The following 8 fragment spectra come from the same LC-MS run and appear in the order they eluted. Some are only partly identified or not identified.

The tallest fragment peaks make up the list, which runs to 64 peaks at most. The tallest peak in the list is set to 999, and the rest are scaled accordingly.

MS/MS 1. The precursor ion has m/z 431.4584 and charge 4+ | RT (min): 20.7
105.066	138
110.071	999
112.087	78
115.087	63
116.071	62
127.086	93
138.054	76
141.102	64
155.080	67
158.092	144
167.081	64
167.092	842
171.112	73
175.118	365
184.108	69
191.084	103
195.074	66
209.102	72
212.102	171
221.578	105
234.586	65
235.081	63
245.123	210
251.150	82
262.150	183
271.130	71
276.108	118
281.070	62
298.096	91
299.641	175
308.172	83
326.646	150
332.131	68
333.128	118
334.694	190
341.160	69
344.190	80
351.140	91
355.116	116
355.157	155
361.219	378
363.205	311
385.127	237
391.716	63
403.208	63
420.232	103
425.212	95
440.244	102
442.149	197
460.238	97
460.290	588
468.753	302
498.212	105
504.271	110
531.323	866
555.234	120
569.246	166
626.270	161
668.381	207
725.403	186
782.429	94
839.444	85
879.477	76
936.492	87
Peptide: (cam)-SC(cam)HLAM(ox)APNHAVVSR - 0.45 or SC(cam)HLAM(ox)APNH(cam)AVVSR - 0.15 or SC(cam)H(cam)LAM(ox)APNHAVVSR - 0.10
The fragments leave the site open.
What each peak is (best match):
  110.071 immonium H
  112.087 immonium R-NH3
  158.092 y(1)-NH3
  171.112 int(AV)
  175.118 y(1)
  184.108 int(PN-CO)
  209.102 int(HA)
  212.102 int(PN)
  221.578 b(3)^2+
  245.123 y(2)-NH3
  251.150 int(HL)
  262.150 y(2)
  298.096 int(C(cam)H)
  308.172 int(HAV)
  334.694 y(6)^2+
  344.190 y(3)-NH3
  361.219 y(3)
  391.716 y(7)^2+
  440.244 y(8)^2+
  442.149 b(3)
  460.290 y(4)
  531.323 y(5)
  555.234 b(4)
  626.270 b(5)
  668.381 y(6)
  782.429 y(7)
  879.477 y(8)

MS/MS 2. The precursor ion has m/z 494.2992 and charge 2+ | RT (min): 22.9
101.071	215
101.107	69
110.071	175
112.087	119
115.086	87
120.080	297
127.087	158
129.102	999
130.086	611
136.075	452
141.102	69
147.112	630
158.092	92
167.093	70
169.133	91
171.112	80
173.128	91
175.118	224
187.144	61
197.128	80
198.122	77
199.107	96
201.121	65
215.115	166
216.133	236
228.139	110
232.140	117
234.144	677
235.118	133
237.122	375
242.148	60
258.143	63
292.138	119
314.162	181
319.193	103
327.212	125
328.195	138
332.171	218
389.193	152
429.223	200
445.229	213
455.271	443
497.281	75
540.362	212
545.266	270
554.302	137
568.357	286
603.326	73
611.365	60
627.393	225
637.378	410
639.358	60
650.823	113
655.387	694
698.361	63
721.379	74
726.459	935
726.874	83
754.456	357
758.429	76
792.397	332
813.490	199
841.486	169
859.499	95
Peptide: KRE(cam)AIVSK - 0.40
What each peak is:
  101.107 a(1)
  112.087 immonium R-NH3
  129.102 y(1)-H2O
  130.086 y(1)-NH3
  147.112 y(1)
  216.133 y(2)-H2O
  234.144 y(2)
  319.193 b(5)-H2O^2+
  328.195 b(5)^2+
  627.393 a(5)
  637.378 b(5)-H2O
  655.387 b(5)
  726.459 a(6)
  754.456 b(6)
  813.490 a(7)
  841.486 b(7)
  859.499 y(7)

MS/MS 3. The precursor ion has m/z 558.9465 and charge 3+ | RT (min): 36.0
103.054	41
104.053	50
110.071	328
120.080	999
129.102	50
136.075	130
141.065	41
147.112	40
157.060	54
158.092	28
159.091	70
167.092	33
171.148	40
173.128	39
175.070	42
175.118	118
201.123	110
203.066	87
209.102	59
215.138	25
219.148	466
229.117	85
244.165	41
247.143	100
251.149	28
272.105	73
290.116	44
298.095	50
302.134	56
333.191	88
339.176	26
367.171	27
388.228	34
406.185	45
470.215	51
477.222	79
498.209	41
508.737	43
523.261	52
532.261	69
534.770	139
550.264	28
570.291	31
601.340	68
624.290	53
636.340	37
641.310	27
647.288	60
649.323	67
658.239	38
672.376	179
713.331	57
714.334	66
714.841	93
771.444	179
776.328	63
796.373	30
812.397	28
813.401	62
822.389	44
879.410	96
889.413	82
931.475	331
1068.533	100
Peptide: FVMSAAHC(cam)VANVNVR - 0.90
Chemical formula: C71H115N23O20S2
Error: +2.8 ppm
Bonds covered: 10 of 14
From protein: Neutrophil elastase (ELANE, P08246)
Location: 64-78
What each peak is:
  104.053 immonium M
  110.071 immonium H
  120.080 immonium F
  158.092 y(1)-NH3
  175.118 y(1)
  209.102 int(AH)
  219.148 a(2)
  247.143 b(2)
  272.105 int(MSA-H2O)
  290.116 int(MSA)
  298.095 int(HC(cam))
  367.171 int(SAAH)
  388.228 y(3)
  534.770 y(9)^2+
  570.291 y(10)^2+
  601.340 y(5)
  649.323 y(12)^2+
  672.376 y(6)
  714.841 y(13)^2+
  771.444 y(7)
  931.475 y(8)
  1068.533 y(9)

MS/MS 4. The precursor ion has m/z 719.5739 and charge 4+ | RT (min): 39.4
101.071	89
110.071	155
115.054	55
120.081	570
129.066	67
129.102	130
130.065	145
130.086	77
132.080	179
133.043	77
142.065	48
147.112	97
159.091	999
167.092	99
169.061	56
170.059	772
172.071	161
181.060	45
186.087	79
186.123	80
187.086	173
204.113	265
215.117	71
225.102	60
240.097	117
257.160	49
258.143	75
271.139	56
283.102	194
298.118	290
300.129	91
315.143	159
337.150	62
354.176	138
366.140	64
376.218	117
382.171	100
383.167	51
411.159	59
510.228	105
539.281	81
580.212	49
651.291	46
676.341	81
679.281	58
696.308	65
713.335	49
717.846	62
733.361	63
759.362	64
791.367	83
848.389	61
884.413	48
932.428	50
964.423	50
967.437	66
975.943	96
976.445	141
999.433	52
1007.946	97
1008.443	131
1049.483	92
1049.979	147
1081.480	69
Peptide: WQEGNVFSC(cam)SVM(ox)HEALHNH(cam)YTQK - 0.20 or WQEGNVFSC(cam)SVM(ox)HEALH(cam)NHYTQK - 0.15
The fragments leave the site open.
What each peak is (best match):
  101.071 immonium Q
  110.071 immonium H
  120.081 immonium F
  129.102 y(1)-H2O
  130.086 y(1)-NH3
  133.043 immonium C(cam)
  147.112 y(1)
  159.091 immonium W
  172.071 int(GN)
  257.160 y(2)-H2O
  258.143 y(2)-NH3
  271.139 int(GNV)
  298.118 b(2)-NH3
  315.143 b(2)
  376.218 y(3)
  539.281 y(4)
  696.308 b(6)-H2O
  717.846 y(11)^2+
  733.361 y(5)
  759.362 y(12)-CH4SO^2+
  791.367 y(12)^2+
  884.413 y(14)^2+
  932.428 y(15)-CH4SO^2+
  964.423 y(15)^2+
  967.437 y(7)-NH3
  975.943 y(16)-CH4SO^2+
  976.445 y(16)-CH4SO^2+ M+1
  999.433 y(16)-NH3^2+
  1007.946 y(16)^2+
  1008.443 y(16)^2+ M+1
  1049.483 y(17)-CH4SO^2+
  1049.979 y(17)-CH4SO^2+ M+1
  1081.480 y(17)^2+

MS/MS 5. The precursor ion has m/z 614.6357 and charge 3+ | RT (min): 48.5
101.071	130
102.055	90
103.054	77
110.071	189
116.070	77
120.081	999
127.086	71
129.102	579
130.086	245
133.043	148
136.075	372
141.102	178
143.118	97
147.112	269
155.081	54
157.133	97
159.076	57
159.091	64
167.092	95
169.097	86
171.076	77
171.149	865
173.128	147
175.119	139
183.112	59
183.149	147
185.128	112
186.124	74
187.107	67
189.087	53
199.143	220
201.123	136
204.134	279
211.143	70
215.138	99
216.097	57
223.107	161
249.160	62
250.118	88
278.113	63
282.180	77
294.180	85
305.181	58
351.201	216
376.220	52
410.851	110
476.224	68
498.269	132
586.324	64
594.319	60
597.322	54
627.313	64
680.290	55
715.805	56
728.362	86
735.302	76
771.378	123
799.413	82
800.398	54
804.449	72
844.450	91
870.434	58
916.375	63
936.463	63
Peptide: no peptide assigned

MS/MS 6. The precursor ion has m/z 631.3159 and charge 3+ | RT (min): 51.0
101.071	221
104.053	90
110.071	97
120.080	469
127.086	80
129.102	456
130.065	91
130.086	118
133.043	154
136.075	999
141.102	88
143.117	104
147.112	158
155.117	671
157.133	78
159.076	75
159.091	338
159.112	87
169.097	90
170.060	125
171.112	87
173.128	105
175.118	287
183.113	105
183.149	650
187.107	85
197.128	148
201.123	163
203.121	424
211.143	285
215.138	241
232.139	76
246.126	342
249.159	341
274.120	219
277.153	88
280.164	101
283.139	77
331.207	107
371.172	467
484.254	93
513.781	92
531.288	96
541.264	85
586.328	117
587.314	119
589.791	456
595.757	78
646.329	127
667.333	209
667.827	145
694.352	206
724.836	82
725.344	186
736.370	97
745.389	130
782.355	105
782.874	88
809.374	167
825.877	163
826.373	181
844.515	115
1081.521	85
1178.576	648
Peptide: VMPIC(cam)LPSK(cam)DYAEVGR - 0.70
What each peak is:
  104.053 immonium M
  133.043 immonium C(cam)
  136.075 immonium Y
  175.118 y(1)
  203.121 a(2)
  232.139 y(2)
  331.207 y(3)
  371.172 int(PIC(cam))
  484.254 int(PIC(cam)L)
  531.288 y(5)
  541.264 y(9)^2+
  589.791 y(10)^2+
  646.329 y(11)^2+
  694.352 y(6)
  809.374 y(7)
  1081.521 y(9)
  1178.576 y(10)

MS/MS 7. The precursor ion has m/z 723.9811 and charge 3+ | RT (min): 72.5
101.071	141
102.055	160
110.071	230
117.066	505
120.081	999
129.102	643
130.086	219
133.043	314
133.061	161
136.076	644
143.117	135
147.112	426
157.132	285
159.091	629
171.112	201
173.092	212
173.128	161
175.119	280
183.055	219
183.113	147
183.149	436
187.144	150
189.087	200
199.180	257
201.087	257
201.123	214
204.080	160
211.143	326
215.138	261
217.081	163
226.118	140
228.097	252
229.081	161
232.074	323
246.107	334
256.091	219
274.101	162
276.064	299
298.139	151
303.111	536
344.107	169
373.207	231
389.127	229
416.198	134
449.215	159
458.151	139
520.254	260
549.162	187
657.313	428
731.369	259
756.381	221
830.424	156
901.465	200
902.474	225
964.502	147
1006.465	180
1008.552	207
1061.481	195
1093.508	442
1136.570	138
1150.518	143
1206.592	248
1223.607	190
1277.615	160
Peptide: (cam)-SEDC(cam)LC(cam)AALSSYVHAC(cam)AAK - 0.65 or SE(cam)DC(cam)LC(cam)AALSSYVHAC(cam)AAK - 0.05
The fragments leave the site open.
What each peak is (best match):
  102.055 immonium E
  110.071 immonium H
  117.066 a(1)
  129.102 y(1)-H2O
  130.086 y(1)-NH3
  133.043 immonium C(cam)
  136.076 immonium Y
  147.112 y(1)
  201.123 y(2)-NH3
  246.107 a(2)
  256.091 b(2)-H2O
  274.101 b(2)
  303.111 int(C(cam)AA)
  389.127 b(3)
  416.198 int(LC(cam)AA)
  449.215 y(4)
  520.254 y(5)
  549.162 b(4)
  657.313 y(6)
  756.381 y(7)
  1006.465 y(9)
  1093.508 y(10)
  1206.592 y(11)
  1277.615 y(12)

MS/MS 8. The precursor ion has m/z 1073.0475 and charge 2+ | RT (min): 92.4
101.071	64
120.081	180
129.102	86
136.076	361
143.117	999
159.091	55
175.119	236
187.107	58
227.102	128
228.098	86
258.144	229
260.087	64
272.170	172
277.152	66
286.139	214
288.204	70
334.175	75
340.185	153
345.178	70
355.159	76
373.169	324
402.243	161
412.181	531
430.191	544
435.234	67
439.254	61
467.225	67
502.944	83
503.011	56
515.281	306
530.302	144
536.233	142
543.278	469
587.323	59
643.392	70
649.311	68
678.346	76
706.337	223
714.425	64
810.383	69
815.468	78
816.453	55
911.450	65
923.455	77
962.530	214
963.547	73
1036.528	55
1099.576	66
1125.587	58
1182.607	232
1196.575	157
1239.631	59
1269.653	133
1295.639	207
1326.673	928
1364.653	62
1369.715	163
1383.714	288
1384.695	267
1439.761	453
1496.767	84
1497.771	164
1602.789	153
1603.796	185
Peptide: (cam)-IDSGLYLGSGYFTAIQNLR - 0.75
What each peak is:
  101.071 immonium Q
  120.081 immonium F
  136.076 immonium Y
  143.117 a(1)
  175.119 y(1)
  258.144 a(2)
  260.087 int(DSG)
  277.152 int(LY)
  286.139 b(2)
  288.204 y(2)
  334.175 int(GLY)
  345.178 a(3)
  355.159 b(3)-H2O
  373.169 b(3)
  402.243 y(3)
  412.181 b(4)-H2O
  430.191 b(4)
  515.281 a(5)
  530.302 y(4)
  543.278 b(5)
  643.392 y(5)
  678.346 a(6)
  706.337 b(6)
  714.425 y(6)
  815.468 y(7)
  962.530 y(8)
  1125.587 y(9)
  1182.607 y(10)
  1269.653 y(11)
  1326.673 y(12)
  1439.761 y(13)

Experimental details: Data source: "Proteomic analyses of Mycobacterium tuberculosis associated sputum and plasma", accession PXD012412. The study's record names Mycobacterium tuberculosis and Homo sapiens. Sample details: extract: FASP tryptic digest. Digestion enzyme: trypsin. Acquisition: HCD on Q Exactive.